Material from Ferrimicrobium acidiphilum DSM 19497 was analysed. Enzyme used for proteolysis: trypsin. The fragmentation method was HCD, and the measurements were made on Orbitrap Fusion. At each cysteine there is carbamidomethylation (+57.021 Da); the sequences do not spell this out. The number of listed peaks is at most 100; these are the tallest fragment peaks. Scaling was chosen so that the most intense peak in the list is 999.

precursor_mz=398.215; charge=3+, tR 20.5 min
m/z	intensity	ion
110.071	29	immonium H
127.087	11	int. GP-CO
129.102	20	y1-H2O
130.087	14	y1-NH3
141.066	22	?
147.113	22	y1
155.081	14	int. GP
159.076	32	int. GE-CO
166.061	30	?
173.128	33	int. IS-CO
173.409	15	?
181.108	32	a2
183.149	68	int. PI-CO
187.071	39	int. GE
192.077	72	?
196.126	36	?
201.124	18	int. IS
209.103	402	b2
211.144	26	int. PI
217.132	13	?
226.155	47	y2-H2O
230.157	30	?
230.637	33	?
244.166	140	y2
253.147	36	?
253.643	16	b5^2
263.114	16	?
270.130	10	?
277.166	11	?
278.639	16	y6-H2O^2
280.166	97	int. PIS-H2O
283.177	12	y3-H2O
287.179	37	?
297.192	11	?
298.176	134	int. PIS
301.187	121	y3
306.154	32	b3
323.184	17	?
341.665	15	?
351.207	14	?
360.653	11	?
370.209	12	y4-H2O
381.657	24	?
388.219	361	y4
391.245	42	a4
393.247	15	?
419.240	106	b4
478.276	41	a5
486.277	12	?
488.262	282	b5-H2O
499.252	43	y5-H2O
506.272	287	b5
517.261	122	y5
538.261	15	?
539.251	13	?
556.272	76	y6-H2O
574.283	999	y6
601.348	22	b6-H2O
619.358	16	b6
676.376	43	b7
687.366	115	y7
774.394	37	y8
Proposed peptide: AHPISLGESGPK (confidence 0.99)
Mods: none | Chemical formula: C52H85N15O17 | Monoisotopic mass: 1191.6248 Da | Matched intensity: 89% | Cleavages seen: 10 of 11 | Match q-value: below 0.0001 | From protein: D-alanyl-D-alanine carboxypeptidase (FEAC_08450, A0A0D8FWD0) | Position in protein: 118-129 | Organism: Ferrimicrobium acidiphilum